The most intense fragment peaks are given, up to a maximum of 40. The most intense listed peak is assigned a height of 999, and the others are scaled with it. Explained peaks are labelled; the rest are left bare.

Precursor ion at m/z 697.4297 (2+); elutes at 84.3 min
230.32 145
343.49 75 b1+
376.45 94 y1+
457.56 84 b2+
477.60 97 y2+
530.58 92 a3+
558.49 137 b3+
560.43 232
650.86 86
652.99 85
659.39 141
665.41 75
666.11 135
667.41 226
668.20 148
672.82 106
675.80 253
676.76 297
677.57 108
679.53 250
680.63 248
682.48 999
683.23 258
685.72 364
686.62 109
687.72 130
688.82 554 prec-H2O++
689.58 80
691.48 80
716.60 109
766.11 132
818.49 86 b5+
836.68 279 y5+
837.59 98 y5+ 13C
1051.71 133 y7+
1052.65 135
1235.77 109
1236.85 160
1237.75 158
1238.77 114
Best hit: (tmt)-INTPYVTK(tmt) (0.99)
Chemical formula: C59[13C]8H110N12[15N]2O17
Calculated monoisotopic mass: 1392.8382 Da
Precursor mass error: +4.7 ppm
Share of listed intensity explained: 24%
Bond coverage: 6 of 7
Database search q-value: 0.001
Termini: one end was not made by the enzyme

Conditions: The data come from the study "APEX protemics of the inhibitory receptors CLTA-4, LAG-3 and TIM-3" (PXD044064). Material from Mus musculus was analysed. Sample details: strain: CL4 TCR transgenic BALB/c; material: CD8+ cytotoxic T cells; medium: IL-2 medium; extract: streptavidin pull-down of APEX2 biotinylated proteins. The protease used was trypsin. Fragmentation: CID; instrument: Orbitrap Fusion. Fragment tolerance: 0.5 m/z.